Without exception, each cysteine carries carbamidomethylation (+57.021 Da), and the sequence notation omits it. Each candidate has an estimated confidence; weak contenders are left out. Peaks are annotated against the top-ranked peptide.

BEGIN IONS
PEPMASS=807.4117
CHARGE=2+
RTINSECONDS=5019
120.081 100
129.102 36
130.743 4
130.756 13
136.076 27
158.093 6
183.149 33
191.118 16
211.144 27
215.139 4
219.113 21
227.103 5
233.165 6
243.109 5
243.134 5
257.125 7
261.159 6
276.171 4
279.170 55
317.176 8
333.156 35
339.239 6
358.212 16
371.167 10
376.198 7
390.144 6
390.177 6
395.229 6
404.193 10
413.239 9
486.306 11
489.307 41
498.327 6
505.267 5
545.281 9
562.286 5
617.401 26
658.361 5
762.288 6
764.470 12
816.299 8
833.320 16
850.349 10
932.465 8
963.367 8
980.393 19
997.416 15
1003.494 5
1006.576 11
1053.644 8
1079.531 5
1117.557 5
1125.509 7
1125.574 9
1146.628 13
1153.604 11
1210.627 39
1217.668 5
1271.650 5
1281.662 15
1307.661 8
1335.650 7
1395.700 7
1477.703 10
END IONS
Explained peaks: 279.170: y2, 489.307: y4, 617.401: y5, 764.470: y6, 1006.576: y8, 1153.604: y9, 1210.627: y10, 1281.662: y11, 1395.700: y12, 219.113: b2, 333.156: b3, 404.193: b4, 850.349: b8, 997.416: b9, 1125.509: b10, 1335.650: b12, 261.159: y2-H2O, 1146.628: y10-CH4SO, 1217.668: y11-CH4SO, 833.320: b8-NH3, 980.393: b9-NH3, 1271.650: b12-CH4SO, 191.118: a2, 376.198: a4, 1307.661: a12, 183.149: int. PI-CO, 211.144: int. PI, 243.109: int. NQ, 257.125: int. ANA, 276.171: int. FK, 339.239: int. KPI, 358.212: int. PIF, 390.144: int. M(+15.99)NQ, 390.177: int. NQF, 486.306: int. FKPI, 120.081: imm. F
Candidate: FANAGM(+15.99)NQFKPIFL, probability 0.99
PTMs: oxidation on M6
Monoisotopic mass: 1612.8072 Da
Error: +1.0 ppm
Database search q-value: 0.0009
Organism: Homo sapiens
Stretches of unproven order: F1-A2, N7-Q8, P11-I12, F13-L14

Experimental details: The analysed material came from Homo sapiens. The study profiles MHC class I-presented peptides of human induced pluripotent stem cells to find pluripotency-associated peptides that could serve as shared tumor-specific antigens. Three iPSC lines were analysed either untreated or after interferon gamma treatment to raise MHC-I levels, each in two technical injections. Cell pellets lysed in detergent buffer, MHC-I complexes immunoprecipitated with W6/32 beads, acid-eluted, peptides desalted on C18 stage tips; nanoLC C18 (56 or 106 min gradient) on Q Exactive HF, positive mode, top-20 DDA. The spectra come from peptides that were not subjected to protease digestion. The peptides were measured on Q Exactive HF.